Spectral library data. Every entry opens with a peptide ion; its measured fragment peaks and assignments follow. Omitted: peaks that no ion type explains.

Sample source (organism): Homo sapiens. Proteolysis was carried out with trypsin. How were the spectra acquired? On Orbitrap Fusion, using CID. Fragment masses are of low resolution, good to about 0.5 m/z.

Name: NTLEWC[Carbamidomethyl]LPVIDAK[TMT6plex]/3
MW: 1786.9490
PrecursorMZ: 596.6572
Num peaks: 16
376.18 100 y1
436.35 71 y6^2
447.32 35 y2
458.21 37 b4
492.77 22 y7^2
557.39 48 b9^2
562.27 75 y3
613.88 100 b10^2
644.21 29 b5
665.99 37 y9^2
675.27 18 y4
706.98 77 b12^2
804.24 20 b6
871.50 11 y6
917.26 38 b7
1113.40 40 b9
Probability: 0.99

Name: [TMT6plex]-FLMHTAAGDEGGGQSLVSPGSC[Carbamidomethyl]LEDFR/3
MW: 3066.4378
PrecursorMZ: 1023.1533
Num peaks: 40
322.23 5 y2
587.39 7 b9^2
621.33 2 b3
651.79 4 b10^2
680.45 2 b11^2
708.89 2 b12^2
737.42 2 b13^2
758.48 3 b4
801.50 18 b14^2
836.12 14 b15-H2O^2
839.30 3 y6
845.40 9 b15^2
883.56 4 y17^2
892.64 37 b16-H2O^2
901.61 25 b16^2
930.40 4 b6
951.17 100 b17^2
983.38 4 y8
985.68 39 b18-H2O^2
994.76 58 b18^2
1001.44 6 b7
1002.58 2 b7+i
1005.46 2 y19^2
1080.45 55 y9
1081.44 25 y9+i
1115.24 3 b21^2
1149.41 2 y10-H2O
1167.48 64 y10
1168.48 37 y10+i
1173.60 6 b9
1174.53 3 b9+i
1266.52 17 y11
1267.49 11 y11+i
1302.61 3 b10
1373.89 17 b25^2
1379.61 7 y12
1380.56 3 y12+i
1447.37 7 b26^2
1466.67 8 y13
1467.67 5 y13+i
Probability: 0.99

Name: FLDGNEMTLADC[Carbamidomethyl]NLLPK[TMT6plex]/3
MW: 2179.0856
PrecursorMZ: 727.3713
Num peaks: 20
237.29 4 y2^2
473.29 98 y2
474.25 22 y2+i
545.03 2 y7^2
580.23 2 y8^2
586.44 10 y3
587.36 4 y3+i
636.93 3 y9^2
687.36 3 y10^2
741.50 3 b13^2
788.90 4 b14-H2O^2
798.11 71 b14^2
807.31 3 b7
808.33 1 b7+i
854.65 100 b15^2
1021.52 3 b9
1022.42 2 b9+i
1092.46 3 b10
1093.51 2 b10+i
1594.66 2 b14
Probability: 0.99

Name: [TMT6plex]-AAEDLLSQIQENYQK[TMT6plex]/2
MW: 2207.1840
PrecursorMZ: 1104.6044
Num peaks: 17
616.25 95 b4
729.38 64 b5
730.27 36 b5+i
781.46 46 y4
842.47 63 b6
1038.58 60 y6
1039.60 100 b8-H2O
1057.67 44 b8
1058.66 31 b8+i
1151.55 79 y7
1152.52 48 y7+i
1170.65 58 b9
1171.68 46 b9+i
1366.78 67 y9
1479.84 39 y10
1480.76 42 y10+i
1592.79 32 y11
Probability: 0.99